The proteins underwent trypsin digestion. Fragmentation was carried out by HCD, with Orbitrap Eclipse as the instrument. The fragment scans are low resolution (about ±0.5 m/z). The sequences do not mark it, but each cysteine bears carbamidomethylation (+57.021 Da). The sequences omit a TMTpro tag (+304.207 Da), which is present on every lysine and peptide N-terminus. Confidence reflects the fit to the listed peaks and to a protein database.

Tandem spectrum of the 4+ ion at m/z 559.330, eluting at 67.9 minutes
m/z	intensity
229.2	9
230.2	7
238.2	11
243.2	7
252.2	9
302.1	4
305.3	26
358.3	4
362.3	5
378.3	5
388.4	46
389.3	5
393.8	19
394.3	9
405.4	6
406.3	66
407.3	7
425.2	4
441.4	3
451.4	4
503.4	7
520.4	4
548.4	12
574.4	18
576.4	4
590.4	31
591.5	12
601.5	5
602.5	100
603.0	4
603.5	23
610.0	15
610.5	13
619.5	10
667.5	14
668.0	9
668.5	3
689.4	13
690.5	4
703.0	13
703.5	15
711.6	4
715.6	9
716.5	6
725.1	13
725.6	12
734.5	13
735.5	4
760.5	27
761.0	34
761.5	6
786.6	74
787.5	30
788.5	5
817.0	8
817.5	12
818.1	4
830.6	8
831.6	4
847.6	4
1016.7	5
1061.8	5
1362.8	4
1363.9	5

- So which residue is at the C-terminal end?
  R, that is, arginine.

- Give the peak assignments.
  602.5: b3+ | 786.6: y7+ | 406.3: b1+ | 590.4: y5+ | 787.5: y7+ iso1 | 760.5: y11++ | 393.8: y7++ | 574.4: a3+ | 610.0: y8++ | 667.5: y9++ | 703.0: y10++ | 689.4: y6+ | 725.1: b8++ | 591.5: y5+ iso1 | 252.2: y4++ or b2++ | 715.6: b4+ | 817.0: y12++ | 830.6: b5+ | 407.3: b1+ iso1 | 378.3: a1+ | 1016.7: b7+ | 690.5: y6+ iso1 | 831.6: b5+ iso1

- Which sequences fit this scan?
  1. TPVIDADKPVSSQLR (high)